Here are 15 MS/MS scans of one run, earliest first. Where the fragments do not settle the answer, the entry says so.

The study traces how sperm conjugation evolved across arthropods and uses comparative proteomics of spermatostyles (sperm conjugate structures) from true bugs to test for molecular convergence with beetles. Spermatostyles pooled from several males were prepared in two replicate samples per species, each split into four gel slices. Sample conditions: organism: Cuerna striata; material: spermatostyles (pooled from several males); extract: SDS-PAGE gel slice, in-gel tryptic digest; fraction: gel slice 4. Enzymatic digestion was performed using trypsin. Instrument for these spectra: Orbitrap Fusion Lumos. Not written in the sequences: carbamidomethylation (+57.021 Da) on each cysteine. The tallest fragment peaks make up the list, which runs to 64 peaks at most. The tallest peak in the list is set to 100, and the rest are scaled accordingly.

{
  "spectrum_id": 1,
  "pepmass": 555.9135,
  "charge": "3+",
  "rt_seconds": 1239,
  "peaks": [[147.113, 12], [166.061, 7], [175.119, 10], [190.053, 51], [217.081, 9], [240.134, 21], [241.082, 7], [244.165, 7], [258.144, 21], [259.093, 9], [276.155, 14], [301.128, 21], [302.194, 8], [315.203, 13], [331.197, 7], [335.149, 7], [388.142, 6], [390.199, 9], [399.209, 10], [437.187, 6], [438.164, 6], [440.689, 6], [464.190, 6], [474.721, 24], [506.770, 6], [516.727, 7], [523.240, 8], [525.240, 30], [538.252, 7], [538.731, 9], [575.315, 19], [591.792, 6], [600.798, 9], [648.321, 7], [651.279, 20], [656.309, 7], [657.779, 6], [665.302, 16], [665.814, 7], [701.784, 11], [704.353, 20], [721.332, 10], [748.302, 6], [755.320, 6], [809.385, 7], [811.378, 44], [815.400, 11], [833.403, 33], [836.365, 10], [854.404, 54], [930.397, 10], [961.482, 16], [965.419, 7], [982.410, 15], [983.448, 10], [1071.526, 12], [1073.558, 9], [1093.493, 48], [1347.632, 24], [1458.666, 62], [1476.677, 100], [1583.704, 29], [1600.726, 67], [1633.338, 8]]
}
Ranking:
1) [Acetyl]-M[Oxidation]EEEQKEEGKNEK | 0.99
Peak assignments: {"147.113": "y1", "190.053": "b1", "258.144": "y2-H2O", "276.155": "y2", "390.199": "y3", "575.315": "y5", "600.798": "y10-H2O++", "665.814": "y11-NH3++", "704.353": "y6", "815.400": "y7-H2O", "833.403": "y7", "961.482": "y8", "1071.526": "y9-H2O", "1347.632": "y11", "1458.666": "y12-H2O", "1476.677": "y12"}
Further peaks fit a co-eluting peptide: YHYEKDEK (2+, m/z 556.26): b2 301.128, b3 464.190, y5 648.321, b5 721.332, y6 811.378

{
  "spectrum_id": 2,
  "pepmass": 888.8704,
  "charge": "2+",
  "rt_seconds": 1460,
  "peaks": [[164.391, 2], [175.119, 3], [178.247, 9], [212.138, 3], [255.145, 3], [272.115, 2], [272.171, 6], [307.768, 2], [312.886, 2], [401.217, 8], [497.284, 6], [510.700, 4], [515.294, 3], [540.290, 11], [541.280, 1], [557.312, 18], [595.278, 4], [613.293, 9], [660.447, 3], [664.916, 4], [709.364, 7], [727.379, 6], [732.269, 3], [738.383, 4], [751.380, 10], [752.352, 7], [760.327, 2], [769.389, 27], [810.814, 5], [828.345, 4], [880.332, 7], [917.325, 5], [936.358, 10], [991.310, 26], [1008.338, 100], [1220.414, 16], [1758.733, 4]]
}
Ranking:
1) RCCQCGADPDERPR | 0.90
Peak assignments: {"175.119": "y1", "255.145": "y2-NH3", "272.171": "y2", "540.290": "y4-NH3", "557.312": "y4", "595.278": "internal PDERP", "751.380": "y6-H2O", "769.389": "y6", "810.814": "y13++", "991.310": "b8-NH3", "1008.338": "b8", "1220.414": "b10"}

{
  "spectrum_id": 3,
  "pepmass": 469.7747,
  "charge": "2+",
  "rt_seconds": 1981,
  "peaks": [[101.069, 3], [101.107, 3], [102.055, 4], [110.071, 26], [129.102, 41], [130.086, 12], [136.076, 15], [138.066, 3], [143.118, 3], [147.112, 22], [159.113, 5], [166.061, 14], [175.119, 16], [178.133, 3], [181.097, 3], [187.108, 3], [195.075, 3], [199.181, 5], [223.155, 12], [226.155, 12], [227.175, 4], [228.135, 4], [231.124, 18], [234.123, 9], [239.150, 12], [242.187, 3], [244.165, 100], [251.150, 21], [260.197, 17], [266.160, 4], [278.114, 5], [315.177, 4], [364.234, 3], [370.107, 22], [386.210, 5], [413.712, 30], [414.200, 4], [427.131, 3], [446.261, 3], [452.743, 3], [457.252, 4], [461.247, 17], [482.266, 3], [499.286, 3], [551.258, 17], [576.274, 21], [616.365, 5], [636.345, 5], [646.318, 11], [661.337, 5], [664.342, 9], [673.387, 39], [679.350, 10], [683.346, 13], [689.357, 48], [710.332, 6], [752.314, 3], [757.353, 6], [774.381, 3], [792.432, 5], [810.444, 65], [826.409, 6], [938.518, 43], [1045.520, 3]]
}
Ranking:
1) KHGGLGELK | 0.99
Peak assignments: {"101.107": "a1", "102.055": "imm(E)", "110.071": "imm(H)", "129.102": "y1-H2O", "130.086": "y1-NH3", "147.112": "y1", "228.135": "internal GGL", "242.187": "y2-H2O", "260.197": "y2", "266.160": "b2", "446.261": "y4", "616.365": "y6", "661.337": "b7-H2O", "673.387": "y7", "679.350": "b7", "792.432": "b8", "810.444": "y8"}
Further peaks fit a co-eluting peptide: IHLDTNAR (2+, m/z 470.25): y1 175.119, b2 251.150, b3 364.234, y4 461.247, y5 576.274, y6 689.357, y7 826.409

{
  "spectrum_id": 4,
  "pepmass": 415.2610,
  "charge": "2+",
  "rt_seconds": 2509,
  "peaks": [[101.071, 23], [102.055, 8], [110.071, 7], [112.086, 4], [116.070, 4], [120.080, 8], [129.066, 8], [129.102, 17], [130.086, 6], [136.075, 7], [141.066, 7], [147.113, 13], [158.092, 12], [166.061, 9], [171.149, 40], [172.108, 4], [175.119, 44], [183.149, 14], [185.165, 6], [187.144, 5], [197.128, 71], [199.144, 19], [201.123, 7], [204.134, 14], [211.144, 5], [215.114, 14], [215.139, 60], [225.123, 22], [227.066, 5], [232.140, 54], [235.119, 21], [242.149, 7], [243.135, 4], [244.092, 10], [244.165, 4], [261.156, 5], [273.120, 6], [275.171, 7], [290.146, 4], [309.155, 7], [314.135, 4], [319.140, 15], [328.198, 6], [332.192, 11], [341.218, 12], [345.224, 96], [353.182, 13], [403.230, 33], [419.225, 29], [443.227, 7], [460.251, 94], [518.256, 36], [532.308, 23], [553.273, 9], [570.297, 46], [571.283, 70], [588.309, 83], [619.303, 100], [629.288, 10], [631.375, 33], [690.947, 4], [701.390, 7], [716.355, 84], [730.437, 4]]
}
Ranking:
1) VVVLSGAGK | 0.90
Peak assignments: {"129.102": "y1-H2O", "130.086": "y1-NH3", "147.113": "y1", "171.149": "a2", "199.144": "b2", "204.134": "y2", "275.171": "y3", "332.192": "y4", "419.225": "y5", "532.308": "y6", "631.375": "y7"}

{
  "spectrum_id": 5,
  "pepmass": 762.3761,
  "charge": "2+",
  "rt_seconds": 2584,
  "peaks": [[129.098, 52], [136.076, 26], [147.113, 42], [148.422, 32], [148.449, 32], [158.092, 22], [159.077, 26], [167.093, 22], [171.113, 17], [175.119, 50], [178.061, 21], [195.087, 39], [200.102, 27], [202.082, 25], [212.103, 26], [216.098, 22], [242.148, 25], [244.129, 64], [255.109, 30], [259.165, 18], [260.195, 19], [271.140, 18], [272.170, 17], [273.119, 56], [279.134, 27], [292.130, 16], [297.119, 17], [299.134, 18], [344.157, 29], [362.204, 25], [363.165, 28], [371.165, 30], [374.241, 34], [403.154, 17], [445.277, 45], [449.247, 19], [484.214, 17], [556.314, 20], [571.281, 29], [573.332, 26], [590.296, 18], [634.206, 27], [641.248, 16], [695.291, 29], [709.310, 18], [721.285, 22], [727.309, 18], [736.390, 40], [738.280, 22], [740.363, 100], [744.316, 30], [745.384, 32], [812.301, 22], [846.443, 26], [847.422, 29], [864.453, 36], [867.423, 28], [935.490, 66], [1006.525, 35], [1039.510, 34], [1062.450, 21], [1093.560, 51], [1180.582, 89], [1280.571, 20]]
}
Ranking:
1) ASNASSAAQYQANLK | 0.99
Peak assignments: {"136.076": "imm(Y)", "147.113": "y1", "159.077": "b2", "255.109": "b3-H2O", "260.195": "y2", "271.140": "internal AAQ", "273.119": "b3", "344.157": "b4", "363.165": "internal AQY", "374.241": "y3", "445.277": "y4", "556.314": "y5-NH3", "573.332": "y5", "736.390": "y6", "847.422": "y7-NH3", "864.453": "y7", "935.490": "y8", "1006.525": "y9", "1062.450": "b11-NH3", "1093.560": "y10", "1180.582": "y11"}

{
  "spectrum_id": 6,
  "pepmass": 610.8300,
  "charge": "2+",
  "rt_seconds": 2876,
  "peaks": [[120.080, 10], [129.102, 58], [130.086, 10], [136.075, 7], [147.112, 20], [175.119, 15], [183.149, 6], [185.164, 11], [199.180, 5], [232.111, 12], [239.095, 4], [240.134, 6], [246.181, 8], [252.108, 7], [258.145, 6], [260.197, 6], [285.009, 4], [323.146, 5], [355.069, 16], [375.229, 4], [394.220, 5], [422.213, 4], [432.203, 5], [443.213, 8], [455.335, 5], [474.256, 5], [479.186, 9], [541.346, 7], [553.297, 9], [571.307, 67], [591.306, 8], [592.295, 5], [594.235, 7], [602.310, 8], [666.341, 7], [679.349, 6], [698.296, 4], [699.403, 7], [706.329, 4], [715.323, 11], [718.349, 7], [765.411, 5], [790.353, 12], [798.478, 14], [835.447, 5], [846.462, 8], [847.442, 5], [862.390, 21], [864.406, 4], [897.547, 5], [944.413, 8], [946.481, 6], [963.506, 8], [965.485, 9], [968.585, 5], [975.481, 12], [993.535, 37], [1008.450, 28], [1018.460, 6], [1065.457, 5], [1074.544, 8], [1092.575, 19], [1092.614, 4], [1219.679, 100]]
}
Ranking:
1) KEQEEAFLVK | 0.99
Peak assignments: {"120.080": "imm(F)", "129.102": "y1-H2O", "130.086": "y1-NH3", "147.112": "y1", "240.134": "b2-H2O", "246.181": "y2", "258.145": "b2", "602.310": "precursor-NH3++", "698.296": "b6-NH3", "715.323": "b6", "835.447": "y7", "862.390": "b7", "946.481": "y8-NH3", "963.506": "y8", "975.481": "b8", "1074.544": "b9"}
Further peaks fit a co-eluting peptide: KVFFKPPTEK (2+, m/z 610.86): y4 474.256, y5 571.307, y6 699.403, y8 993.535, y9 1092.614

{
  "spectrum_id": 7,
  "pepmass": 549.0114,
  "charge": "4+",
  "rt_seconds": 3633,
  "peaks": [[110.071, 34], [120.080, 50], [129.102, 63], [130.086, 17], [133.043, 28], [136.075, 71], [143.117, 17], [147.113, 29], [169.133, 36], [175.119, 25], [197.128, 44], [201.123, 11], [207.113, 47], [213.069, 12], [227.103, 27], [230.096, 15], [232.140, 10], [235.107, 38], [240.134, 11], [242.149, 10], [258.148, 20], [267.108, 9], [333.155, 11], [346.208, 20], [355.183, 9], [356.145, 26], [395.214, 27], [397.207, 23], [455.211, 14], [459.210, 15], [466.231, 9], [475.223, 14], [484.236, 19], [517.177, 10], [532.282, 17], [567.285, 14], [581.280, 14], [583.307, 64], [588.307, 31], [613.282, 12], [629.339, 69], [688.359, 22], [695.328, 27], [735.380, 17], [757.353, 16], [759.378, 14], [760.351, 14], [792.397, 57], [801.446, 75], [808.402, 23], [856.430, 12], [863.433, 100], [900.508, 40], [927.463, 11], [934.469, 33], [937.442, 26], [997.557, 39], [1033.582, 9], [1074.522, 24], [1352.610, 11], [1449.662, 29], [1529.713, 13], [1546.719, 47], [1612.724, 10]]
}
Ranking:
1) KPEEVPPMFHEINADHM[Oxidation]R | 0.55
2) something unlisted | 0.45
Peak assignments: {"110.071": "imm(H)", "120.080": "imm(F)", "175.119": "y1", "395.214": "y3-CH4SO", "459.210": "y3", "466.231": "b4-H2O", "484.236": "b4", "581.280": "y5-CH4SO", "583.307": "b5", "808.402": "y7-CH4SO", "937.442": "y8-CH4SO", "1352.610": "y11-CH4SO", "1449.662": "y12-CH4SO", "1546.719": "y13-CH4SO"}
Further peaks fit a co-eluting peptide: YAAGFLNEGR (2+, m/z 549.27): y2 232.140, b2 235.107, y4 475.223, y5 588.307, y6 735.380, y7 792.397, y8 863.433, y9 934.469

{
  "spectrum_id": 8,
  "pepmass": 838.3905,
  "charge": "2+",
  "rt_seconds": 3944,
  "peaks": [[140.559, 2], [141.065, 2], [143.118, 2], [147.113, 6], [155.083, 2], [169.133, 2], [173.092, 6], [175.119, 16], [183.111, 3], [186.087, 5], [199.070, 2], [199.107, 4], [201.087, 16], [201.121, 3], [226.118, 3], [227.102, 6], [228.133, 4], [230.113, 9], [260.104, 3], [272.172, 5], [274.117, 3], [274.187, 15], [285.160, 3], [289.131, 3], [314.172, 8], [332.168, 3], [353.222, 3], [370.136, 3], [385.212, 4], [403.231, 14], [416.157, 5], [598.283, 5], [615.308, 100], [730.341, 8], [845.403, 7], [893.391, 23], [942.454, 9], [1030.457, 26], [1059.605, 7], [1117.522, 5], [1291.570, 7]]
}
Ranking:
1) AEIANFHYDPDEVR | 0.99
Peak assignments: {"173.092": "a2", "175.119": "y1", "186.087": "internal AN", "201.087": "b2", "274.187": "y2", "314.172": "b3", "385.212": "b4", "403.231": "y3", "416.157": "internal HYD", "598.283": "y5-NH3", "615.308": "y5", "730.341": "y6", "893.391": "y7", "1030.457": "y8", "1291.570": "y10"}

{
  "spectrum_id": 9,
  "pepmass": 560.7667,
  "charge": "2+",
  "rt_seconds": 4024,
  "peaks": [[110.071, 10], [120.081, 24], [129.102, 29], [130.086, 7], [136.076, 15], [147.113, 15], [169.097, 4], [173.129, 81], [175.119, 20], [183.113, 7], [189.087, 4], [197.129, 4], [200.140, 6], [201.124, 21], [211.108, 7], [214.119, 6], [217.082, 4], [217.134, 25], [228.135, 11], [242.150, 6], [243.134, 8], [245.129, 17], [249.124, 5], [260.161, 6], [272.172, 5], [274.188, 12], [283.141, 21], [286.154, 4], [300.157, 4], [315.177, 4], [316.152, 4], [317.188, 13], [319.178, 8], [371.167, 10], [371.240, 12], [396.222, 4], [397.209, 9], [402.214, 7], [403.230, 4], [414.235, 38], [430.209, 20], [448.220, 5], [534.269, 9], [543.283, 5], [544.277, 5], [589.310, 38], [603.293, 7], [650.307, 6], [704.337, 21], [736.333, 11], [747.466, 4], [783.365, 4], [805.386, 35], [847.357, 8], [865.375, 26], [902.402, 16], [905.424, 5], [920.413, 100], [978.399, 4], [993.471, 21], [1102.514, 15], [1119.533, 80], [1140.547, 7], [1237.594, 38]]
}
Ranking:
1) SLDTDWEVR | 0.99
Peak assignments: {"173.129": "a2", "175.119": "y1", "183.113": "b2-H2O", "201.124": "b2", "274.188": "y2", "286.154": "y4-H2O++", "316.152": "b3", "403.230": "y3", "589.310": "y4", "704.337": "y5", "805.386": "y6", "902.402": "y7-H2O", "920.413": "y7"}

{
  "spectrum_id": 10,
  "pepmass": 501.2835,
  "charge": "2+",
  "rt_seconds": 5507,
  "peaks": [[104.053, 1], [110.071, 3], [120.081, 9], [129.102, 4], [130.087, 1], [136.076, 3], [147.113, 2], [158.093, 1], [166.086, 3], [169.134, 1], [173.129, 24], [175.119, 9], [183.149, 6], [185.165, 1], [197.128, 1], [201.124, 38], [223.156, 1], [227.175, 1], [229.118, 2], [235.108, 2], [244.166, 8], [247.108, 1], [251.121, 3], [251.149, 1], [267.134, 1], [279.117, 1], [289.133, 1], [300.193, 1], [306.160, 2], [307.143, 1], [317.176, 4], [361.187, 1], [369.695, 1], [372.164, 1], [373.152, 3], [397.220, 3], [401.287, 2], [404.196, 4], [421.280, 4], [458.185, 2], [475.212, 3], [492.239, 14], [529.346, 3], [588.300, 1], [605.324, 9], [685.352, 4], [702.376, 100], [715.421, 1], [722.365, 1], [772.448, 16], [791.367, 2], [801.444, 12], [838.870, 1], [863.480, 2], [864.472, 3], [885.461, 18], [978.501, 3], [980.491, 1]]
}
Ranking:
1) SLVPLWMR | 0.99
Peak assignments: {"104.053": "imm(M)", "158.093": "y1-NH3", "169.134": "internal VP-CO", "173.129": "a2", "175.119": "y1", "197.128": "internal VP", "201.124": "b2", "289.133": "y2-NH3", "300.193": "b3", "306.160": "y2", "475.212": "y3-NH3", "492.239": "y3", "588.300": "y4-NH3", "605.324": "y4", "685.352": "y5-NH3", "702.376": "y5", "801.444": "y6"}

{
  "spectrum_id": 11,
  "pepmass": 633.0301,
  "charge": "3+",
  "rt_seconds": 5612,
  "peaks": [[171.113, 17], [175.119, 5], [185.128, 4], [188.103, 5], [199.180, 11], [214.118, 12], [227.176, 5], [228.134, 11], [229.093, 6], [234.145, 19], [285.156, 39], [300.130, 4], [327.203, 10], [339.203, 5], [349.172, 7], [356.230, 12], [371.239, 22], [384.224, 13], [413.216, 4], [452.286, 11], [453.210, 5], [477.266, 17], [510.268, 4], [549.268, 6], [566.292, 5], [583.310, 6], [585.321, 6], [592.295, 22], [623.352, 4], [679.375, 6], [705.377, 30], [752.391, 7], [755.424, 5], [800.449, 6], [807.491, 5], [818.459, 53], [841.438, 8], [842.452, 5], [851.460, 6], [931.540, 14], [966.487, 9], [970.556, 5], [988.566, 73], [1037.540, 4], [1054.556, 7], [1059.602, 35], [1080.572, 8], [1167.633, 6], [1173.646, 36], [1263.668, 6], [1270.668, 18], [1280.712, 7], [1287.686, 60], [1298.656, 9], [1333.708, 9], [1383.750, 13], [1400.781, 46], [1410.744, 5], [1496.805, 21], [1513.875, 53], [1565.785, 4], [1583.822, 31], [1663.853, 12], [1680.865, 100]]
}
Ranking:
1) GLNVLLNNAGILLDKDSK | 0.99
Peak assignments: {"171.113": "b2", "199.180": "internal LL-CO", "214.118": "internal NV", "227.176": "internal LL", "228.134": "internal LN", "229.093": "internal NN", "234.145": "y2", "285.156": "b3", "300.130": "internal NNA", "327.203": "internal LNV", "349.172": "y3", "356.230": "a4", "384.224": "b4", "413.216": "internal LNNA", "477.266": "y4", "592.295": "y5", "705.377": "y6", "800.449": "y7-H2O", "818.459": "y7", "931.540": "y8", "970.556": "y9-H2O", "988.566": "y9", "1059.602": "y10", "1173.646": "y11", "1270.668": "y12-NH3", "1287.686": "y12", "1383.750": "y13-NH3", "1400.781": "y13"}
Further peaks fit a co-eluting peptide: LALDVEIATYR (2+, m/z 632.35): y1 175.119, b2 185.128, y4 510.268, y5 623.352, y6 752.391, y7 851.460, y8 966.487

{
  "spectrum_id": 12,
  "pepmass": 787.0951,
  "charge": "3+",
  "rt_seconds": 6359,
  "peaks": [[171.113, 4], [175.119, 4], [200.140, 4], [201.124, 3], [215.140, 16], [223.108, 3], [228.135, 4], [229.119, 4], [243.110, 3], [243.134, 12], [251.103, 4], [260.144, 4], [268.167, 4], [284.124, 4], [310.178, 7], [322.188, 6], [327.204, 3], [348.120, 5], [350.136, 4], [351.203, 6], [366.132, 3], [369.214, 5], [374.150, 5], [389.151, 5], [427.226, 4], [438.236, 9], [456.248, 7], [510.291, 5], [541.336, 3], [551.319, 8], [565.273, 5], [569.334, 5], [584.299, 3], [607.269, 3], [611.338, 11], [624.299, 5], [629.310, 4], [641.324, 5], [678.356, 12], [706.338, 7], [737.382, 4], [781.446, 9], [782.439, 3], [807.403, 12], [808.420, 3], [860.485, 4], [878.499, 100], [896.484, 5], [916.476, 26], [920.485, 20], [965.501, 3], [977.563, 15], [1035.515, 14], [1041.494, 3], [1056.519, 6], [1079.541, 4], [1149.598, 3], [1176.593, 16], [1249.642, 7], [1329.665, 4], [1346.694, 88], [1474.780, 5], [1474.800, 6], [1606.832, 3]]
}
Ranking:
1) GLVENQLAACVNIVPGITSIYK | 0.90
Peak assignments: {"171.113": "b2", "268.167": "internal PGI", "310.178": "y2", "327.204": "internal VNI", "369.214": "internal PGIT", "374.150": "internal CVN", "456.248": "internal LVEN", "510.291": "y4", "569.334": "internal PGITSI", "611.338": "y5", "624.299": "b6-NH3", "641.324": "b6", "737.382": "b7-NH3", "781.446": "y7", "808.420": "b8-NH3", "860.485": "y8-H2O", "878.499": "y8", "896.484": "b9", "977.563": "y9", "1056.519": "b10"}

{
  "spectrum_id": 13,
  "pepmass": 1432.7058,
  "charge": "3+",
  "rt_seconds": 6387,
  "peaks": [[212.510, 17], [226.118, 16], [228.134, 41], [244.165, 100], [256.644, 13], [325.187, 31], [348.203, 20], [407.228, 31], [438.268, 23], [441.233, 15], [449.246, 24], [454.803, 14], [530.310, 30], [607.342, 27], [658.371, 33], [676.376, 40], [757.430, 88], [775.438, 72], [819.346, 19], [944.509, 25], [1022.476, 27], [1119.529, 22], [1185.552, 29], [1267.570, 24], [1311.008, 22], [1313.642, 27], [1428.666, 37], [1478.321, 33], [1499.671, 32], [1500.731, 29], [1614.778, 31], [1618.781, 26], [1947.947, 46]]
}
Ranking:
1) INPLHTVPAIDDDGYTLGGSQAIATYLADKYGQDDSLYPK | 0.90
Peak assignments: {"228.134": "b2", "244.165": "y2", "325.187": "b3", "348.203": "internal PLH", "407.228": "y3", "438.268": "b4", "607.342": "y5", "658.371": "b6-H2O", "676.376": "b6", "757.430": "b7-H2O", "775.438": "b7", "1022.476": "y9", "1185.552": "y10", "1313.642": "y11", "1428.666": "y12", "1947.947": "y17"}

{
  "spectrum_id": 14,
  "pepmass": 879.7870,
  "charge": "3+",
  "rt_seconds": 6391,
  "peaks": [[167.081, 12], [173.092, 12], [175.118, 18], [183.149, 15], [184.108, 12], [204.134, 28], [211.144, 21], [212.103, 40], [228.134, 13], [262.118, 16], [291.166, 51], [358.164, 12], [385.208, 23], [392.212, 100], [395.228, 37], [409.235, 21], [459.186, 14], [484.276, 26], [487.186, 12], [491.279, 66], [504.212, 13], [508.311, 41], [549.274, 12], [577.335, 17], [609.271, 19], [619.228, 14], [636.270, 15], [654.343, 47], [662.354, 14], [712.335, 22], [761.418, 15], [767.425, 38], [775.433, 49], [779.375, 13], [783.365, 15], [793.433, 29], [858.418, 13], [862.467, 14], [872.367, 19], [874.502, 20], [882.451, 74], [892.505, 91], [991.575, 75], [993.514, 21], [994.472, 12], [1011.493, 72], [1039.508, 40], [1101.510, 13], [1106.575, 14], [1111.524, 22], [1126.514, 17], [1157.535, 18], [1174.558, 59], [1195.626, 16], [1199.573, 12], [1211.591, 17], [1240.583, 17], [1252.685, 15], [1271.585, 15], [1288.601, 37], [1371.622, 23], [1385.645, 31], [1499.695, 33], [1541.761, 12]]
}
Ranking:
1) IPSPLPTSVVFGGPNYEDLYVTSGK | 0.99
Peak assignments: {"183.149": "a2", "184.108": "internal PN-CO", "204.134": "y2", "211.144": "b2", "212.103": "internal PN", "262.118": "internal FGG", "291.166": "y3", "385.208": "internal PTSV", "392.212": "y4", "395.228": "b4", "484.276": "internal PTSVV", "491.279": "y5", "508.311": "b5", "654.343": "y6", "767.425": "y7", "775.433": "b8-H2O", "793.433": "b8", "874.502": "b9-H2O", "882.451": "y8", "892.505": "b9", "991.575": "b10", "994.472": "y9-NH3", "1011.493": "y9", "1157.535": "y10-NH3", "1174.558": "y10", "1252.685": "b13", "1271.585": "y11-NH3", "1288.601": "y11", "1385.645": "y12", "1499.695": "y14"}

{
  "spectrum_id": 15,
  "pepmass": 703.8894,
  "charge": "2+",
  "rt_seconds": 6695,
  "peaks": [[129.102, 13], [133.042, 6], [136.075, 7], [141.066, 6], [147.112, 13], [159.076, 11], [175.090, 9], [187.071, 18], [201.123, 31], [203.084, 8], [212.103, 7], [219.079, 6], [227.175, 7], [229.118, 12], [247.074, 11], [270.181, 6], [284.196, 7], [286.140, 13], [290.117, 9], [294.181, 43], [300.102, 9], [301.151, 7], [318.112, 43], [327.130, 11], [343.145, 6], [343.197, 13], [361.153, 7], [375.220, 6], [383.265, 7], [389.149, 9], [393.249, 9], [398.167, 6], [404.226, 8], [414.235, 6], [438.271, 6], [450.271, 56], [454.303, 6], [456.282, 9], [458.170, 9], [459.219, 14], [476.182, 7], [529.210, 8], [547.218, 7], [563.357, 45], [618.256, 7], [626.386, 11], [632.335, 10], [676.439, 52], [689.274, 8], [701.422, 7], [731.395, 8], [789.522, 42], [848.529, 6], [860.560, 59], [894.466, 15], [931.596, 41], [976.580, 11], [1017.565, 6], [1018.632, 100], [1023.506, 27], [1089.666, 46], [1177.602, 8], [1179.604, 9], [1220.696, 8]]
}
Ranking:
1) ADMASAAILLGVFK | 0.99
Peak assignments: {"129.102": "y1-H2O", "147.112": "y1", "159.076": "a2", "175.090": "internal MA-CO", "187.071": "b2", "203.084": "internal MA", "219.079": "internal DM-CO", "227.175": "internal IL", "247.074": "internal DM", "270.181": "internal LGV", "284.196": "internal LLG", "290.117": "a3", "294.181": "y2", "300.102": "b3-H2O", "301.151": "internal ASAA", "318.112": "b3", "343.197": "internal SAAI", "361.153": "a4", "383.265": "internal LLGV", "389.149": "b4", "393.249": "y3", "450.271": "y4", "458.170": "b5-H2O", "476.182": "b5", "529.210": "b6-H2O", "547.218": "b6", "563.357": "y5", "618.256": "b7", "676.439": "y6", "789.522": "y7", "860.560": "y8", "931.596": "y9", "1018.632": "y10", "1089.666": "y11", "1220.696": "y12"}